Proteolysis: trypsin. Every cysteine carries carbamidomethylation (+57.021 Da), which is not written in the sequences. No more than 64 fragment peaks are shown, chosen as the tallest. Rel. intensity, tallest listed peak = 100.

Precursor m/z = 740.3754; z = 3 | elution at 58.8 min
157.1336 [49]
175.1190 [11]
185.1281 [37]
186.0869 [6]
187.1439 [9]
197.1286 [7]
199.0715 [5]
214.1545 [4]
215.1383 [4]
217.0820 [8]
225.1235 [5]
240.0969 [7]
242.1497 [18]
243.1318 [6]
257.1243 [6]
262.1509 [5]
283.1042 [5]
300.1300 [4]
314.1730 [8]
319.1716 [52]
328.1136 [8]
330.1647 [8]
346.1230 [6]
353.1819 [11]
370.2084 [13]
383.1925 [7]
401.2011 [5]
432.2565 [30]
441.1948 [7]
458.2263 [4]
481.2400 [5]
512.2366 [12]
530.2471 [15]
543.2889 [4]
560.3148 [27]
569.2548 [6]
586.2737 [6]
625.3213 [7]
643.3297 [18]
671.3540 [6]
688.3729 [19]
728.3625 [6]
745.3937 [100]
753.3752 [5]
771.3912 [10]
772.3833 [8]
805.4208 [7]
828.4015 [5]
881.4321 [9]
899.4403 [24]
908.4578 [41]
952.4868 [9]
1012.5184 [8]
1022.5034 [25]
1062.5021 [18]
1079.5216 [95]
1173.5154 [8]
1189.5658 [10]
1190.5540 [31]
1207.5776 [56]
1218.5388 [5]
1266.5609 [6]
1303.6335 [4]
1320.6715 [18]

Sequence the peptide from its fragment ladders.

The neutral mass is 2218.104 Da for the 3+ precursor at m/z 740.3754.

y ladder, read from the C-terminal end, beginning with water plus a proton (19.018):
y1 175.1190: +156.1012 = R
y2 262.1509: +87.0319 = S
y3 319.1716: +57.0207 = G
y4 432.2565: +113.0849 = L/I
y5 560.3148: +128.0583 = Q
y6 688.3729: +128.0581 = Q
y7 745.3937: +57.0208 = G
y8 908.4578: +163.0641 = Y
y9 1022.5034: +114.0456 = N
y10 1079.5216: +57.0182 = G
y11 1207.5776: +128.0560 = Q
y12 1320.6715: +113.0939 = L/I
Step from the final y ion to the whole peptide (MH+): 898.44 = a gap of unknown composition

Take a proton (1.007) as the start and read the b series from the N-terminus:
b2 185.1281: +184.1208 = a gap (could be A + L/I, in either order)
b3 314.1730: +129.0449 = E
b4 401.2011: +87.0281 = S
b5 530.2471: +129.0460 = E
b6 643.3297: +113.0826 = L/I
b7 771.3912: +128.0615 = Q
b8 899.4403: +128.0491 = Q

Sequence with mass gaps: {184.1208}ESELQQLQGNYGQQLGSR. L is written for L/I.

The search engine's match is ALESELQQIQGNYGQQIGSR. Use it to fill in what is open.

184.1208 Da is AL, whose residues add up to 184.121.
Whole peptide: calculated 2218.098 Da, measured 2218.104.

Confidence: very high
Labelled peaks:
157.1336 → a2
175.1190 → y1
185.1281 → b2
186.0869 → internal QG
199.0715 → internal ES-H2O
214.1545 → internal LQ-CO
215.1383 → internal LE-CO
217.0820 → internal ES
225.1235 → internal LE-H2O
242.1497 → internal LQ
243.1318 → internal LE
257.1243 → internal QQ
262.1509 → y2
300.1300 → internal QGN
314.1730 → b3
319.1716 → y3
328.1136 → internal ESE-H2O
330.1647 → internal LES
346.1230 → internal ESE
370.2084 → internal LQQ
383.1925 → b4-H2O
401.2011 → b4
432.2565 → y4
458.2263 → internal SELQ
512.2366 → b5-H2O
530.2471 → b5
543.2889 → y5-NH3
560.3148 → y5
625.3213 → b6-H2O
643.3297 → b6
671.3540 → y6-NH3
688.3729 → y6
728.3625 → y7-NH3
745.3937 → y7
753.3752 → b7-H2O
771.3912 → b7
881.4321 → b8-H2O
899.4403 → b8
908.4578 → y8
1022.5034 → y9
1062.5021 → y10-NH3
1079.5216 → y10
1189.5658 → y11-H2O
1190.5540 → y11-NH3
1207.5776 → y11
1303.6335 → y12-NH3
1320.6715 → y12